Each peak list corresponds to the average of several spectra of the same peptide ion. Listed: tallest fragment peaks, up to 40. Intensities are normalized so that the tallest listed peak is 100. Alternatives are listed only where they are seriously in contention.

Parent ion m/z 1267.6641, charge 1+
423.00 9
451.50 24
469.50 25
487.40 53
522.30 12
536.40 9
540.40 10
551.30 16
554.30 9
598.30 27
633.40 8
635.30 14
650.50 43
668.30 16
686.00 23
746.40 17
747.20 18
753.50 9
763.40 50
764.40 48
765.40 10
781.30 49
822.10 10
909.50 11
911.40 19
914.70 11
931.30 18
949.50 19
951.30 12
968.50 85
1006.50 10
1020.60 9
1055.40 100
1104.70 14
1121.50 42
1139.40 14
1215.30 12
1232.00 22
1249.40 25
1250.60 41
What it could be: {"VLSGPQAQPAGDK": "99%"}
Chemical formula: C54H90N16O19
Taxon: Escherichia coli
Residues whose order the peaks leave open: V1-L2, P5-Q8, P9-A10
Identified fragments: 487.40 y5; 554.30 a6; 635.30 b7-H2O; 668.30 y7-H2O; 753.50 a8; 763.40 b8-H2O; 781.30 b8; 911.40 y9; 931.30 b10-H2O; 949.50 b10; 968.50 y10; 1006.50 b11; 1055.40 y11; 1121.50 b12; 1250.60 precursor-NH3

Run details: This sample is of Escherichia coli origin. The fragments were produced by CID. Fragments were measured at unit resolution, so match them within 0.5 m/z.